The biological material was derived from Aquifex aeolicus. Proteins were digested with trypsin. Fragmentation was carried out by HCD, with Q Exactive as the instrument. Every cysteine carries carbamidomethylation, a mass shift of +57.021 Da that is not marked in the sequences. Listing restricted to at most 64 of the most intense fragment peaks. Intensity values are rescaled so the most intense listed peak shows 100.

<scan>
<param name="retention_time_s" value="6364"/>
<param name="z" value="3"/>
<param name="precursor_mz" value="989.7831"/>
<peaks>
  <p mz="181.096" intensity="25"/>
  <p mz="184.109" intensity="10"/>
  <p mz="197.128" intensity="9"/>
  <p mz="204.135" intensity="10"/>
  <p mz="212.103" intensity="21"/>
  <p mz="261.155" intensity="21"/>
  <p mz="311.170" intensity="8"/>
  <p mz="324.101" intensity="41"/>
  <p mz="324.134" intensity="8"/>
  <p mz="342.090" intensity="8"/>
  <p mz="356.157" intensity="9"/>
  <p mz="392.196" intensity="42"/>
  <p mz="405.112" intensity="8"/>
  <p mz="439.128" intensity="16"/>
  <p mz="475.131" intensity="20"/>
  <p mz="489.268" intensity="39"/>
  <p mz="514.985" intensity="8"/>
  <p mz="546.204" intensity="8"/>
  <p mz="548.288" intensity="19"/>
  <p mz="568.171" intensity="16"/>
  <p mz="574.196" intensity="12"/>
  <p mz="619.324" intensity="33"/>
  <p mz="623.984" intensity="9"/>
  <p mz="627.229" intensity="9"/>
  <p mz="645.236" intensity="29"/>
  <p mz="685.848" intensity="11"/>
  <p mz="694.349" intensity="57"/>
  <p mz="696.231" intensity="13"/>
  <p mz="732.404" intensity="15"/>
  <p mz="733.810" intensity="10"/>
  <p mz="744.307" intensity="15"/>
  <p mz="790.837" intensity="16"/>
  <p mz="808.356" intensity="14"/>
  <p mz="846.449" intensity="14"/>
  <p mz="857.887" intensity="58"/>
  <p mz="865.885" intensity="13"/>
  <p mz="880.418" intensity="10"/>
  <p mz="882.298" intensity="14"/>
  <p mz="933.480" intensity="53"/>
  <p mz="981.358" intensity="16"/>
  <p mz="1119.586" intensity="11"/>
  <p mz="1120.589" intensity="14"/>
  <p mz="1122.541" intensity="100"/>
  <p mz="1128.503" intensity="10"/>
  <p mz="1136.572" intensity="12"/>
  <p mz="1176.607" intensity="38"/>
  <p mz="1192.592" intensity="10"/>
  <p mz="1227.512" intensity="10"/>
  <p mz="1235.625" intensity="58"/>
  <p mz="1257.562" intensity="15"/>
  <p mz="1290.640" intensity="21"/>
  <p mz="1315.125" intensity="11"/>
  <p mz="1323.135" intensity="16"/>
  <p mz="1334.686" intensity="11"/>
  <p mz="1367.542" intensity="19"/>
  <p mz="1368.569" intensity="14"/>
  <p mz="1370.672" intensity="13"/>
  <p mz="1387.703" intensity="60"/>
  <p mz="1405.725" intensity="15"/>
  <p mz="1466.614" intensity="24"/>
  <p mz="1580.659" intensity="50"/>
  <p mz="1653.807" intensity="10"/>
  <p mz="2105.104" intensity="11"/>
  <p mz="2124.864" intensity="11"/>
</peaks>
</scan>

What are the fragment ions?
261.155 [y2 +NK], 392.196 [y3 +M], 548.288 [y5 +GV], 619.324 [y6 +A], 732.404 [y7 +I], 846.449 [y8 +N], 933.480 [y9 +S], 1119.586 [y11 +SV], 1176.607 [y12 +G], 1290.640 [y13 +N], 1387.703 [y14 +P], 694.349 [y14^2], 1136.572 [y22^2], 324.101 [b2 +YC], 439.128 [b3 +D], 568.171 [b4 +E], 696.231 [b5 +Q], 882.298 [b7 +GE], 981.358 [b8 +V], 1367.542 [b11 +KEE], 1466.614 [b12 +V], 733.810 [b12^2], 1580.659 [b13 +N], 790.837 [b13^2], 1370.672 [y14-17], 685.848 [y14-17^2], 184.109 [internal-NP-28], 212.103 [internal-NP], 311.170 [internal-VNP], 356.157 [internal-PNGS], 1120.589 [y11 iso1]

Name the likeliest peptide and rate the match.
YCDEQGEVKEEVNPNGSVSNIAGVMNK
Est. probability: 0.99
Also possible: n/a

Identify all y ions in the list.
y2, y3, y5, y6, y7, y8, y9, y11, y12, y13, y14 and y22.

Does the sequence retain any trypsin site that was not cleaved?
missed=1; after K9.